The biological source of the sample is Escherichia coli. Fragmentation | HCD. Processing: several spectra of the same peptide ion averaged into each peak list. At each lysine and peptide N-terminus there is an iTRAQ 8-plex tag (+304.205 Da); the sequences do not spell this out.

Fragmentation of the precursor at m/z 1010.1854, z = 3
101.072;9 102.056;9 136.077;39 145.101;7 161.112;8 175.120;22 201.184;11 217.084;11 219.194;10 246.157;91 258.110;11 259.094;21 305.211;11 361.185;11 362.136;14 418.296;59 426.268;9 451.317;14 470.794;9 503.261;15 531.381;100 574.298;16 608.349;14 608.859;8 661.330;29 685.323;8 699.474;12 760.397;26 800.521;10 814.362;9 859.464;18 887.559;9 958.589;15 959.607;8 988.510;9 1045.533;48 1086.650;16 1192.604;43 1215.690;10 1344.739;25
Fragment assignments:
b2	531.381
y2	246.157
b1	418.296
y11	1045.533
y12	1192.604
Imm-Y	136.077
y7	661.330
y8	760.397
b10	1344.739
y1	175.120
internal-EE	259.094
y9	859.464
b8	1086.650
y6	574.298
y5	503.261
b7	958.589
b4	699.474
internal-QE	258.110
internal-DT	217.084
y3	361.185
whole tag	305.211
b9	1215.690
b5	800.521
b6	887.559
Imm-Q	101.072
y10	988.510
Imm-E	102.056
b7 13C	959.607
First choice: LLPATSAQEEYDTLFGEVVSAAADAR
Estimated probability: 99%
Formula: C126[13C]7H210N33[15N]O46 | Backbone bonds with an ion: 20 of 25 | Source protein: Uncharacterized protein YddH (yddH, P76121) | Species: Escherichia coli | Order not shown by the fragments: P3-A4, Y11-L14